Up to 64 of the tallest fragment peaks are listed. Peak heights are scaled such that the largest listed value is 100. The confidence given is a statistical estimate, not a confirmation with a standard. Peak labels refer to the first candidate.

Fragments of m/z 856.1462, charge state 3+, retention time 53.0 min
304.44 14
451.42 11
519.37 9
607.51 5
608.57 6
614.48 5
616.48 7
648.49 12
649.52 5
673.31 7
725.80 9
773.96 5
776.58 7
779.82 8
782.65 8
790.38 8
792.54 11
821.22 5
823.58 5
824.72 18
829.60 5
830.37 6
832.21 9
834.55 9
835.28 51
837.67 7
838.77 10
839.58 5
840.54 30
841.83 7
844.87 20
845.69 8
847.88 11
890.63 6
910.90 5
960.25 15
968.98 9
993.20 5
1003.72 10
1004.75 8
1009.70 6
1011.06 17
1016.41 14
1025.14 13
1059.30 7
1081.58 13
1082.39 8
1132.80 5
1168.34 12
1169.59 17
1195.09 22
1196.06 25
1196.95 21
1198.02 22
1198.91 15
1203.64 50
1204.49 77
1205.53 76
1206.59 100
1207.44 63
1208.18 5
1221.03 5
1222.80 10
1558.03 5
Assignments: y1 = 451.42, y2^2 = 304.44, y6 = 1009.70, y8 = 1222.80, y10^2 = 725.80, y11^2 = 782.65, y12^2 = 838.77, y14^2 = 960.25, y16^2 = 1081.58, b2 = 519.37, b3 = 648.49, b5 = 890.63, b6 = 1003.72, b8^2 = 616.48, b11 = 1558.03, b3 isotope = 649.52, b6 isotope = 1004.75
Best candidate: [TMTpro]-TIEQNINNLNVSEADRK[TMTpro]
Certainty: 99%
PTMs: a TMTpro tag on the N-terminus and a TMTpro tag on K17
Molecular formula: C96[13C]14H186N28[15N]4O37
Monoisotopic mass: 2565.4008 Da
Backbone bonds with an ion: 11 of 16
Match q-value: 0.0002
Neutral mass: 2565.417 Da
Order taken from the database: Q4-N5, N10-V11, S12-D15

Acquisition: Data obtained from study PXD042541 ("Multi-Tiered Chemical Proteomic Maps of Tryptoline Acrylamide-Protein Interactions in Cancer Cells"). The specimen is from Homo sapiens. The study maps protein targets of stereochemically defined, alkyne-tagged tryptoline acrylamide electrophiles (stereoprobes) in human cancer cells. It combines protein-directed and cysteine-directed activity-based protein profiling of compound-treated cells. Each run appears to combine several compound treatments in one multiplexed sample. Experimental condition: strain: Ramos; material: cells. Digestion of the proteins employed trypsin. The peptide ions were fragmented by CID. Fragment masses are of low resolution, good to about 0.5 m/z.